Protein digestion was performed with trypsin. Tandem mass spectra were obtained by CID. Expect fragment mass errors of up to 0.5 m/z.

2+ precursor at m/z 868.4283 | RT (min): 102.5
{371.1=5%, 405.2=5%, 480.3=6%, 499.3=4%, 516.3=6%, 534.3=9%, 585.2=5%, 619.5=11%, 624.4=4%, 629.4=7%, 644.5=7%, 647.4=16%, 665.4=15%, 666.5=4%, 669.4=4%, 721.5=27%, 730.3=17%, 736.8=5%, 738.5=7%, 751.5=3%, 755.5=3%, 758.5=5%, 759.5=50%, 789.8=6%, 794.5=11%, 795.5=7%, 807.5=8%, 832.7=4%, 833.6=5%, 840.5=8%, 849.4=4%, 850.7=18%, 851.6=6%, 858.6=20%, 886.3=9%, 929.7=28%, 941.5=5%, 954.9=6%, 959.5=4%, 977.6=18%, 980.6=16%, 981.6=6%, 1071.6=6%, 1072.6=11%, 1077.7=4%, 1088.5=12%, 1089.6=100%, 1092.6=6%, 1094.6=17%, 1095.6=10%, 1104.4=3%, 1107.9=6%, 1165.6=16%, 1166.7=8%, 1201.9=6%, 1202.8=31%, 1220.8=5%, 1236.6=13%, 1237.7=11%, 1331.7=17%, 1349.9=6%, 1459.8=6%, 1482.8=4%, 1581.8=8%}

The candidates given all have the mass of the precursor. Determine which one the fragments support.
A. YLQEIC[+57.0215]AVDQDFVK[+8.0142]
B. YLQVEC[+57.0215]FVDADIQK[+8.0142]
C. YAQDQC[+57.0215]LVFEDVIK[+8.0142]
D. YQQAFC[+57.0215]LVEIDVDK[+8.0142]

A (YLQEIC[+57.0215]AVDQDFVK[+8.0142]). Series b and y, matched ions: 20 for A, 6 for B, 4 for C and 1 for D.

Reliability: 0.99
Fragment annotation:
1089.6 → y9+
759.5 → y6+
1202.8 → y10+
929.7 → y8+
721.5 → y12-H2O++
858.6 → y7+
977.6 → b8+
1331.7 → y11+
730.3 → y12++
647.4 → b5+
1072.6 → y9-NH3+
619.5 → a5+
534.3 → b4+
1581.8 → b13+
807.5 → b6+
840.5 → y7-H2O+
644.5 → y5+
629.4 → b5-H2O+
1459.8 → y12+
1092.6 → b9+
1071.6 → y9-H2O+
405.2 → b3+
959.5 → b8-H2O+
499.3 → y4-NH3+
1482.8 → b12+